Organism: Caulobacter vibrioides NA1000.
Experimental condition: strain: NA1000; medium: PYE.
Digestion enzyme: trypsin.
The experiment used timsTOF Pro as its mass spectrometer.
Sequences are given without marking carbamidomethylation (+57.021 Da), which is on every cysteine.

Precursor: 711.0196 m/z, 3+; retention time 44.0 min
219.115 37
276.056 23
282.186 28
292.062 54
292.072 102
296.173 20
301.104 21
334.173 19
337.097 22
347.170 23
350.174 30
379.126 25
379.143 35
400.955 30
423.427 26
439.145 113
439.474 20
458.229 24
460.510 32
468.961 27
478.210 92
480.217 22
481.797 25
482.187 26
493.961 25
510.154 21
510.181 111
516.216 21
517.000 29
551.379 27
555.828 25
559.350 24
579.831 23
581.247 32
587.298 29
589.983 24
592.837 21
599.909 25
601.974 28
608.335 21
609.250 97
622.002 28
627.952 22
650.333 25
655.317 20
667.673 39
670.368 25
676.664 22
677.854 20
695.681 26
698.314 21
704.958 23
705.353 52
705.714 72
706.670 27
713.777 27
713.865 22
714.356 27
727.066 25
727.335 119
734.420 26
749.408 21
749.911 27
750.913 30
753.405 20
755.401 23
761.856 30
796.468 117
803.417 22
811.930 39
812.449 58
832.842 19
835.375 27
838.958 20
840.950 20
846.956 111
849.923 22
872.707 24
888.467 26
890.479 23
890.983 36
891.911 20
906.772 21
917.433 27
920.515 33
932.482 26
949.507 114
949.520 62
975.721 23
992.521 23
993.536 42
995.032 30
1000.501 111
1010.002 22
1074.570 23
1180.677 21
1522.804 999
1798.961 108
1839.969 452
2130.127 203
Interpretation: MCFAVPAEDWKPNPVLTR, fairly high, 90%
Modifications: only the fixed ones
Formula: C96H147N25O26S2
Calculated monoisotopic mass: 2130.0391 Da
Order not shown by the fragments: P6-A7, E8-D9, W10-K11, P12-R18
Peak identities: 796.47 y7 | 555.83 y9++ | 677.85 y11++ | 1522.80 y13 | 846.96 y15++ | 1839.97 y16 | 1000.50 y17++ | 439.15 b3 | 510.18 b4 | 609.25 b5 | 482.19 a4 | 705.35 prec-NH3+++ | 379.14 int(CFA) | 478.21 int(CFAV) | 727.34 int(PAEDWK)